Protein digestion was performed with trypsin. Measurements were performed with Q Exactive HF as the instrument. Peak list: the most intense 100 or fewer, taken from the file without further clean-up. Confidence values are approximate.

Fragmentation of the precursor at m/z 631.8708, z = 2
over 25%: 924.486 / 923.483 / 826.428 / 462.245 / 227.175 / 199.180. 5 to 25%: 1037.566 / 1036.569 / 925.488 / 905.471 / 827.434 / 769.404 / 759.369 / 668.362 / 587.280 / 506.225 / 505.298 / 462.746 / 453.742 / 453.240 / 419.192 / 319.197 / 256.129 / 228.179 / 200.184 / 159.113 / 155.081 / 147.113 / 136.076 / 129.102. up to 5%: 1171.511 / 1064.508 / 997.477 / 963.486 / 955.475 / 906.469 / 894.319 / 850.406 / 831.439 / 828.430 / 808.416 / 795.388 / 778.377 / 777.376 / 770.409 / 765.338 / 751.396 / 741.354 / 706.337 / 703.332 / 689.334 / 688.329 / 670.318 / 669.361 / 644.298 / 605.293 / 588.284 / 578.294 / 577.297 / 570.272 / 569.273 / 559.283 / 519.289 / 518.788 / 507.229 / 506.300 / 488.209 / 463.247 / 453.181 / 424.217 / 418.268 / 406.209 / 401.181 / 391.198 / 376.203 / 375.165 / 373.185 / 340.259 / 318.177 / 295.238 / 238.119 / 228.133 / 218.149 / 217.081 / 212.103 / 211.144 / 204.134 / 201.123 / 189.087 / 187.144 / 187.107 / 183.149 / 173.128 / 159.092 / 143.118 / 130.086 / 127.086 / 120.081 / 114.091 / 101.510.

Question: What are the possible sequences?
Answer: LLLPGTYSVTAK, 99%

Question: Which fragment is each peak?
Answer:
127.086  internal PG-CO
129.102  y1-H2O+
130.086  y1-NH3+
136.076  immonium Y
147.113  y1+
155.081  internal PG
159.113  internal SV-CO
183.149  internal LP-CO
187.107  internal SV
199.180  a2+
200.184  a2+ isotope
201.123  y2-NH3+
211.144  internal LP
218.149  y2+
227.175  b2+
228.179  b2+ isotope
238.119  internal PGT-H2O
256.129  internal PGT
319.197  y3+
340.259  b3+
376.203  y7-H2O++
418.268  y4+
419.192  internal PGTY
453.240  y9-H2O++
453.742  y9-H2O++ isotope
462.245  y9++
462.746  y9++ isotope
463.247  y9++ 2nd isotope
505.298  y5+
506.225  internal PGTYS
506.300  y5+ isotope
507.229  internal PGTYS isotope
518.788  y10++
519.289  y10++ isotope
605.293  internal PGTYSV
668.362  y6+
669.361  y6+ isotope
751.396  y7-H2O+
769.404  y7+
770.409  y7+ isotope
808.416  y8-H2O+
826.428  y8+
827.434  y8+ isotope
905.471  y9-H2O+
906.469  y9-H2O+ isotope
923.483  y9+
924.486  y9+ isotope
925.488  y9+ 2nd isotope
1036.569  y10+
1037.566  y10+ isotope

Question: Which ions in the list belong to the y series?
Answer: y1, y2, y3, y4, y5, y6, y7, y8, y9 and y10.